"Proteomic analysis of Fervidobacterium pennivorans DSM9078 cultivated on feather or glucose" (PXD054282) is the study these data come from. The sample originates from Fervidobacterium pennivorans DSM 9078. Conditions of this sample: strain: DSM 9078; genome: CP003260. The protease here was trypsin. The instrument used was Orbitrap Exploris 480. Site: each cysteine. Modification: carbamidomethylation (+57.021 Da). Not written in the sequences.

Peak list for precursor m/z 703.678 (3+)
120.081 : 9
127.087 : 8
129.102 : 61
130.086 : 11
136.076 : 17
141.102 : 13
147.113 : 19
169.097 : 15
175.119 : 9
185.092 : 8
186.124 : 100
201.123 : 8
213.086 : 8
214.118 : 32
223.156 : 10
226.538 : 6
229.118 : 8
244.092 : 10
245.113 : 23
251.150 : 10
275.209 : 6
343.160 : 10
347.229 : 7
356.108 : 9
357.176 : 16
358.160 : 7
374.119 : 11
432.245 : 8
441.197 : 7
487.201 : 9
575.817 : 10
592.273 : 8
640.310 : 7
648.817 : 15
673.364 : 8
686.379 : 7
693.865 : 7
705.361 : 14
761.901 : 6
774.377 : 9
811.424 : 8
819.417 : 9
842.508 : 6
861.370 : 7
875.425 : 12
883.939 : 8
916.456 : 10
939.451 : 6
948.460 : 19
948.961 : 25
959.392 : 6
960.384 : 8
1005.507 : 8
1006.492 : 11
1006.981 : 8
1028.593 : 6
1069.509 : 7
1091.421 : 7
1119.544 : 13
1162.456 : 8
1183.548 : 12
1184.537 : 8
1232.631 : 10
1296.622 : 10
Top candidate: NVEEDIIINGHTHLM[Oxidation]MAR (0.55); NVEEDIIINGHTHLMM[Oxidation]AR (0.40)
Protein match: Phosphoesterase (Ferpe_0263, H9UA66); Measured neutral mass: 2108.012 Da
Matched peaks for the first candidate: y1 (175.119); y6 (774.377); y7 (875.425); y9 (1069.509); y10 (1183.548); y10++ (592.273); y11 (1296.622); y11++ (648.817); y12++ (705.361); y13++ (761.901); y14++ (819.417); y15++ (883.939); y16++ (948.460); b2 (214.118); b3 (343.160); y7-CH4SO (811.424); y9-CH4SO (1005.507); y10-CH4SO (1119.544); y11-CH4SO (1232.631); y11-NH3++ (640.310); y12-CH4SO++ (673.364); y16-CH4SO++ (916.456); y16-H2O++ (939.451); a2 (186.124); int EED-H2O (356.108); int VEE (358.160); int EED (374.119); int EEDI (487.201); y16++ isotope (948.961)